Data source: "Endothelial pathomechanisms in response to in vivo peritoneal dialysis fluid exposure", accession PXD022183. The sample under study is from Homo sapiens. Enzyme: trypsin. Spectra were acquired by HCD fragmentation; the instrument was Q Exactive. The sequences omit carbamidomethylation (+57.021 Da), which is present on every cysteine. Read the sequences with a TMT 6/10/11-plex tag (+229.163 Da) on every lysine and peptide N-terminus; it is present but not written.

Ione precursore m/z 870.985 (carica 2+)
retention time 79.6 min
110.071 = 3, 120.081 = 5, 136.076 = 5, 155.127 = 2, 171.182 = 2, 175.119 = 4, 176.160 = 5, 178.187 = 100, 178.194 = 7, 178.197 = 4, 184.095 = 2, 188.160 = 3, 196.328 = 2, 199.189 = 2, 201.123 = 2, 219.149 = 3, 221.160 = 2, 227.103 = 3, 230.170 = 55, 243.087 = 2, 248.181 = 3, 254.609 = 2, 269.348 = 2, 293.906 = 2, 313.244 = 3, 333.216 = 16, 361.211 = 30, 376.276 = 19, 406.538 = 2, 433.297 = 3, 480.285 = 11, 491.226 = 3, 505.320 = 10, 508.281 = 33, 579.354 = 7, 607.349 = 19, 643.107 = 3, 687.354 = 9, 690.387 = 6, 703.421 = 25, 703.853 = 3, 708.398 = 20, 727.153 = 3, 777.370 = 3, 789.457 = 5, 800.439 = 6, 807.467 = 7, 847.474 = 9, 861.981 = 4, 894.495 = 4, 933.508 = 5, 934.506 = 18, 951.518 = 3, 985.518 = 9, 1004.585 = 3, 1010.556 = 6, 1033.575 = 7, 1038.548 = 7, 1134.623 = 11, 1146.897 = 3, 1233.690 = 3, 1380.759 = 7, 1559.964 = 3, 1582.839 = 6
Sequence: MFVTVSGSPTEK
Estimated confidence: confident
Alternative assignments: n/a
PTMs: only the fixed ones
Formula: C72[13C]8H131N15[15N]2O23S
Monoisotopic mass: 1739.9534 Da
Share of listed intensity explained: 62%
Organism: Homo sapiens
Observed mass: 1739.955 Da
Order taken from the database: P9-T10
Fragment ions:
- tag ion, 230.170
- b2, 508.281
- b1, 361.211
- y4, 703.421
- b4, 708.398
- b3, 607.349
- y1, 376.276
- y7, 934.506
- a1, 333.216
- y9, 1134.623
- a2, 480.285
- y2, 505.320
- y6, 847.474
- a3, 579.354
- b5, 807.467
- y8, 1033.575
- y11, 1380.759
- b8, 1038.548
- b4-H2O, 690.387
- a8, 1010.556
- F immonium, 120.081
- b7-H2O, 933.508
- b5-H2O, 789.457
- b6, 894.495
- prec-H2O 2+, 861.981
- y10, 1233.690
- b7, 951.518
- internal-VT, 201.123